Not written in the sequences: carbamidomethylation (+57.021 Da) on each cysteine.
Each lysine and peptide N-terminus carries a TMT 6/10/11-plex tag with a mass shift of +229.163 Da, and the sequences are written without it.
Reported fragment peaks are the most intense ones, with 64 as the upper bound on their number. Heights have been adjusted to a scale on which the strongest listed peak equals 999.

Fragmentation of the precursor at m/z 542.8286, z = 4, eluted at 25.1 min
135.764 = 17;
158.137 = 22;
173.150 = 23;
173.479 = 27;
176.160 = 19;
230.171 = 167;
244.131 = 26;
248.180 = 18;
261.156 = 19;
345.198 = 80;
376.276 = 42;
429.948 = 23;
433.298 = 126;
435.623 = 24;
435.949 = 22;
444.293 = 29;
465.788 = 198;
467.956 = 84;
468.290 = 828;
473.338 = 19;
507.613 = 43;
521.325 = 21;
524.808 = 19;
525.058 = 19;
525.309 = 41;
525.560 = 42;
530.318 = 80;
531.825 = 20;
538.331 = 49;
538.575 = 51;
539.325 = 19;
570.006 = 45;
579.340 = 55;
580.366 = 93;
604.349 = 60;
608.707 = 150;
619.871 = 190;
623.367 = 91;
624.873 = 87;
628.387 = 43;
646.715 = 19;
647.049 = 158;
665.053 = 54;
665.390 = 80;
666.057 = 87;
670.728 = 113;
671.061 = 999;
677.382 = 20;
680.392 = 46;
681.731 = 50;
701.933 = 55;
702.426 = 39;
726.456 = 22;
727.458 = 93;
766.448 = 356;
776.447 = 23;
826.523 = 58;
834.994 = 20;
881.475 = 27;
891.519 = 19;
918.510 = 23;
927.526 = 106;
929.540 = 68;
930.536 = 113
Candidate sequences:
  DLKDKDWFGK (confidence 0.99)
Modified residues: only the fixed ones | Calculated mass: 2167.2813 Da | Mass error: +1.9 ppm | Taxon: Chlamydomonas reinhardtii | Measured neutral mass: 2167.285 Da
Identified fragments: 230.171 = intact tag, 345.198 = b1, 376.276 = y1, 429.948 = b5 3+, 433.298 = y2, 465.788 = b4 2+, 468.290 = b6 3+, 530.318 = b7 3+, 538.331 = precursor-H2O 4+, 538.575 = precursor-NH3 4+, 579.340 = b8 3+, 580.366 = y3, 608.707 = y9 3+, 619.871 = y6 2+, 677.382 = y7 2+, 701.933 = b6 2+, 766.448 = y4, 881.475 = y5

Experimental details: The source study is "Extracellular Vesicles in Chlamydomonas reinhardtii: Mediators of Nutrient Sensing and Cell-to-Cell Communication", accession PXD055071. Species: Chlamydomonas reinhardtii. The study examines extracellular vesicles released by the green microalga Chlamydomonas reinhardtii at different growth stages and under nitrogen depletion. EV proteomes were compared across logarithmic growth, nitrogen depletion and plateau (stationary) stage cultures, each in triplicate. The protease used was trypsin. Acquisition: HCD on Orbitrap Fusion.